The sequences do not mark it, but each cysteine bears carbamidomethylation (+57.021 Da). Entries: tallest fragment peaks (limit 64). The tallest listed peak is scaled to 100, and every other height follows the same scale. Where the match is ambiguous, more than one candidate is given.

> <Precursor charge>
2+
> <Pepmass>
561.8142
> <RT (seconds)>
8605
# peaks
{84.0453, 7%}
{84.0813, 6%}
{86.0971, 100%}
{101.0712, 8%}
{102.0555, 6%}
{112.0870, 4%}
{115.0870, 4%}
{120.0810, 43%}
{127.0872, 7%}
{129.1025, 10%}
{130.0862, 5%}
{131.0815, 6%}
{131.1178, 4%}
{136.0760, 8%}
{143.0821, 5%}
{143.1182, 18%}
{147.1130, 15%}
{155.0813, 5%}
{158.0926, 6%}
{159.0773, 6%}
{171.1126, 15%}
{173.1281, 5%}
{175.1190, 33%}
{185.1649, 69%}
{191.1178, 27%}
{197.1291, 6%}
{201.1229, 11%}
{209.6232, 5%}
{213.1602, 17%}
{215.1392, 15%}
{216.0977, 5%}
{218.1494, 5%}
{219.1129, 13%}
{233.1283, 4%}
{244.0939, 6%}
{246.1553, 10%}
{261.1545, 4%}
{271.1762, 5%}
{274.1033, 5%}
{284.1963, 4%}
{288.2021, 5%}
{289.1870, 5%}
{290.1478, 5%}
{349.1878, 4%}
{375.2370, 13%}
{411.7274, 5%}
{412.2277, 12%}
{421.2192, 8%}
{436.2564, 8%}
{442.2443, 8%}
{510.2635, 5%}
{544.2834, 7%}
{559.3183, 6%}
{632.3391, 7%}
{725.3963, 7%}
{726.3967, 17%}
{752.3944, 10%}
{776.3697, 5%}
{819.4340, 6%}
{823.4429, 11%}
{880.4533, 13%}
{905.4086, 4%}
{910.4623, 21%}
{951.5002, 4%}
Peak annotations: Q-NH3 immonium at 84.05 | K-NH3 immonium at 84.08 | L/I immonium at 86.10 | Q immonium at 101.07 | AA-CO internal at 115.09 | F immonium at 120.08 | y1-H2O at 129.10 | y1-NH3 at 130.09 | SA-CO internal at 131.08 | AA internal at 143.08 | y1 at 147.11 | SA internal at 159.08 | a2 at 185.16 | FA-CO internal at 191.12 | y2-NH3 at 201.12 | b2 at 213.16 | SQ internal at 216.10 | y2 at 218.15 | FA internal at 219.11 | y3-H2O at 271.18 | y3 at 289.19 | FAA internal at 290.15 | y4 at 436.26 | y7 at 752.39 | y9 at 910.46
Top candidate: VISASQTFAAK
Confidence in the match: 99%
Other candidates: n/a
Formula: C50H83N13O16
Theoretical neutral mass: 1121.6081 Da
Precursor mass error: +5.1 ppm
Intensity explained: 57%
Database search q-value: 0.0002
Protein: Phospholipid/glycerol acyltransferase domain-containing protein (AGPAT5, A0ABI7VVJ4)
Location: 184-194
Measured neutral mass: 1121.614 Da
Order not shown by the fragments: V1-I2, S3-A4, S5-T7

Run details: Species: Felis catus. Resource study building a PeptideAtlas of the domestic cat proteome from immortalized feline cell lines, several tissues and serum using DDA proteomics. Tissues come from a single healthy cat, acquired as technical replicate runs; the aim is identification coverage, not comparison between groups. Conditions of this sample: material: brain tissue; health: healthy. Enzyme used for proteolysis: trypsin. Spectra were acquired by HCD fragmentation; the instrument was Q Exactive HF.